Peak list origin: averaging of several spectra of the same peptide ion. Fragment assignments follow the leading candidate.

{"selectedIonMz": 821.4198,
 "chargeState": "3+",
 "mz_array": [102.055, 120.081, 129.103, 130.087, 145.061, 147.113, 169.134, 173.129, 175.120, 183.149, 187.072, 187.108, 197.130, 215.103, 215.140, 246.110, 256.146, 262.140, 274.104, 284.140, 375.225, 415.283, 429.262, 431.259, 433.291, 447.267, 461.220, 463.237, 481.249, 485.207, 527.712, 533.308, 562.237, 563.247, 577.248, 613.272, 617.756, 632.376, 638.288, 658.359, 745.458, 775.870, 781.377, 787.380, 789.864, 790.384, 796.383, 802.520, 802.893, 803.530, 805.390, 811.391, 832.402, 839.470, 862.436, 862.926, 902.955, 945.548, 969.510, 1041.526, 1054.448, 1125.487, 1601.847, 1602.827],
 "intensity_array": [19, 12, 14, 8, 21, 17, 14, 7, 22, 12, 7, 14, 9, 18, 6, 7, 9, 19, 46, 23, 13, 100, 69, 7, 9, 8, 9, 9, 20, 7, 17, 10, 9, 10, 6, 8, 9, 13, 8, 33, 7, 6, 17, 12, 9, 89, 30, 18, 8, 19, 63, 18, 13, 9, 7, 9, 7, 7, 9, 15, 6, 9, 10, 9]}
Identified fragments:
- y1, 147.113
- y2, 262.140
- y3, 375.225
- y5, 658.359
- b2, 145.061
- b3, 274.104
- y1-H2O, 129.103
- y1-NH3, 130.087
- a3, 246.110
- immonium E, 102.055
- immonium F, 120.081
Best candidate: SGELSVDNF[+47.9847]GVPLAGSLIPWIDK [good, 90%]
Molecular formula: C111H172N26O37; Calculated monoisotopic mass: 2461.2377 Da; Intensity explained: 19%; Backbone bonds with an ion: 6 of 22

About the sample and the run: The sample analysed here came from Escherichia coli. Fragmentation was done with HCD.